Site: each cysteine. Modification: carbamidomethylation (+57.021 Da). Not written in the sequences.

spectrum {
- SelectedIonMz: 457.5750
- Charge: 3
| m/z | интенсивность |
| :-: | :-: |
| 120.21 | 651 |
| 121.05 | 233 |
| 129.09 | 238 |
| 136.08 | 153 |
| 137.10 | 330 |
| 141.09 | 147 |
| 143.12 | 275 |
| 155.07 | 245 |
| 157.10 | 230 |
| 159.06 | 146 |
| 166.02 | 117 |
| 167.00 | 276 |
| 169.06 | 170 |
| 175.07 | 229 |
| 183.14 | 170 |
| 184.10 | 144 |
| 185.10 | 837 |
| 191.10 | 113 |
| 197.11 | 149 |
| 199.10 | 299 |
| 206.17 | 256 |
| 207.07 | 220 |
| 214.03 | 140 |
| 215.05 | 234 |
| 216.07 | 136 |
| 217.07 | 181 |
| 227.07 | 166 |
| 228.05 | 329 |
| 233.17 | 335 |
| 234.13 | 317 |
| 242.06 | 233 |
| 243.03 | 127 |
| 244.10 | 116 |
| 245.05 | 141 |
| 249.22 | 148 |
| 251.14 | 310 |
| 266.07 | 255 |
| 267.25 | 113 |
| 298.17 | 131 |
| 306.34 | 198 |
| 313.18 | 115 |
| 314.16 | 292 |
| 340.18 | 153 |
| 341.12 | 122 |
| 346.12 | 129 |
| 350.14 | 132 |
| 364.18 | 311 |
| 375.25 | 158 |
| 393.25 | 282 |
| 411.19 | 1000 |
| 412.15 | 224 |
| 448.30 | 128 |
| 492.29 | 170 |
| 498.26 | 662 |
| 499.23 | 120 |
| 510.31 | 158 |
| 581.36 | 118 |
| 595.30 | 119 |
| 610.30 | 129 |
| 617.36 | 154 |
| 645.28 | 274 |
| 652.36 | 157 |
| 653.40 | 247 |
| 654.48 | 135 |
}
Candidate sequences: {"LLHQFSFSPER(+10)": 0.99}
Modified residues: a heavy SILAC label on R11; Calculated monoisotopic mass: 1369.7018 Da; Mass error: +1.0 ppm; Bonds covered: 8 of 10; Source protein: Anaphase-promoting complex subunit 2 (ANAPC2, Q9UJX6); Position in protein: 527-537; Taxon: Homo sapiens
Fragment ions: {"imm F": 120.21, "y1": 185.10, "b2": 227.07, "y2": 314.16, "b3": 364.18, "y3": 411.19, "y3+i": 412.15, "b4": 492.29, "y4": 498.26, "y4+i": 499.23, "y5": 645.28}

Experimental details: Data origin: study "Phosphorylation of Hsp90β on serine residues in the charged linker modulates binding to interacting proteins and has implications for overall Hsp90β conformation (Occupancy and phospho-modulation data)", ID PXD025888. The origin of the sample is Homo sapiens. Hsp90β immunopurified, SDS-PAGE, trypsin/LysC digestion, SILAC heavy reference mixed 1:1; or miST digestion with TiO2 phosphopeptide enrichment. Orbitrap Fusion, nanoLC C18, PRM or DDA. Tandem mass spectra were obtained on Orbitrap Fusion. Expect fragment mass errors of up to 0.5 m/z.